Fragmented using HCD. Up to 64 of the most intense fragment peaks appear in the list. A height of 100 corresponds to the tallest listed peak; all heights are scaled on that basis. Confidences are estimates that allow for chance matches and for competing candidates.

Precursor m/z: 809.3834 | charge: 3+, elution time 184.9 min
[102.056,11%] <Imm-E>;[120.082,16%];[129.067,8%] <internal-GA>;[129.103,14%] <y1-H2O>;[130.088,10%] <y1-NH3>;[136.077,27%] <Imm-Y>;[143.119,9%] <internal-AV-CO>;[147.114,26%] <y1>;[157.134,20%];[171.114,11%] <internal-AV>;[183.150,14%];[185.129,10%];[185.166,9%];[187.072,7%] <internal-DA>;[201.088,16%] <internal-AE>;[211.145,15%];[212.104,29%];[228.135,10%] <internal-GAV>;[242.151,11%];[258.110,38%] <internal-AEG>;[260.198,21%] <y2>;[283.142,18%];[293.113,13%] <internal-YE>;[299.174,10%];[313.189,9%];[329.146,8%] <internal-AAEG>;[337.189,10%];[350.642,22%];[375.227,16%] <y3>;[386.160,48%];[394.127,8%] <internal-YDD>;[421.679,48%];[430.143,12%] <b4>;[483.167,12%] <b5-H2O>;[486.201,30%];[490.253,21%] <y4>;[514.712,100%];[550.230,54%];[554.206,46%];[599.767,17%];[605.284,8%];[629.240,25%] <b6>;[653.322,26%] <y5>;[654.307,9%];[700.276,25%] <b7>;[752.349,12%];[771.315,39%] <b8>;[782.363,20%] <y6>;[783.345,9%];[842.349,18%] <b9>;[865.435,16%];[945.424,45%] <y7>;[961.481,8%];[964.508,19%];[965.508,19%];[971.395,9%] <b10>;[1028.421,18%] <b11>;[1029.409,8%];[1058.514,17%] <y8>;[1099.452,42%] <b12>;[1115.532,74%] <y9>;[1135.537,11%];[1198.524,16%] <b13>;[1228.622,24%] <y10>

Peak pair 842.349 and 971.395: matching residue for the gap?
Delta = 129.046; match: glutamate (E) (residue mass 129.043).

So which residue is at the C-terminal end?
Lysine, written K.

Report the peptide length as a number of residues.
It contains 23 residues.

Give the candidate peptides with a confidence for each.
  PC[Carbamidomethyl]GDAQAAAEGAVLGLYEYDDLK	near certain